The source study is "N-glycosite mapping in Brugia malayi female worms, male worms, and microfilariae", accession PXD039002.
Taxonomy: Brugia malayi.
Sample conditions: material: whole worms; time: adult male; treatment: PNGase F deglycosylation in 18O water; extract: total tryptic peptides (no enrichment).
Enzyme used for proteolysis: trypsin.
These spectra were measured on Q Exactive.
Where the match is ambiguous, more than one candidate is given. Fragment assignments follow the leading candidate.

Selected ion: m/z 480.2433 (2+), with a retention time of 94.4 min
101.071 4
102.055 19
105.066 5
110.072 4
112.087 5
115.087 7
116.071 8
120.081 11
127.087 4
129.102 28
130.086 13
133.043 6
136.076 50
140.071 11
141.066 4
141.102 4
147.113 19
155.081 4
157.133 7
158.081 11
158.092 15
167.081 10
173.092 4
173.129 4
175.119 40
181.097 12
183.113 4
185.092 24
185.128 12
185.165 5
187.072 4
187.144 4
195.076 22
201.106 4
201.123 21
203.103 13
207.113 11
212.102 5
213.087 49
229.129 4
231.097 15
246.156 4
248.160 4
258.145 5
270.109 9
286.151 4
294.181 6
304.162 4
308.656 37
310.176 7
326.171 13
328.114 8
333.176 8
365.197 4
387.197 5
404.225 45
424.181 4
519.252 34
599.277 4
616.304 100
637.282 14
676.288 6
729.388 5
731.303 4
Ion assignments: y1 175.119, y2 246.156, y4 404.225, y5 519.252, y6 616.304, y6^2+ 308.656, y7 729.388, y7^2+ 365.197, b2 231.097, y1-NH3 158.092, y2-NH3 229.129, y4-NH3 387.197, y6-NH3 599.277, b2-H2O 213.087, b3-H2O 326.171, a1 102.055, a2 203.103, int TA-H2O 155.081, int TA 173.092, int PDG 270.109, imm(R-NH3) 112.087
ID: ETLPDGTAR
Assignment confidence: 99%
Alternatives: nothing close
Molecular formula: C39H66N12O16; Calculated monoisotopic mass: 958.4720 Da; Error: +0.1 ppm; Explained intensity: 51%; Cleavages seen: 6 of 8; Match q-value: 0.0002; Neutral mass: 958.472 Da; Order taken from the database: E1-T2, G6-T7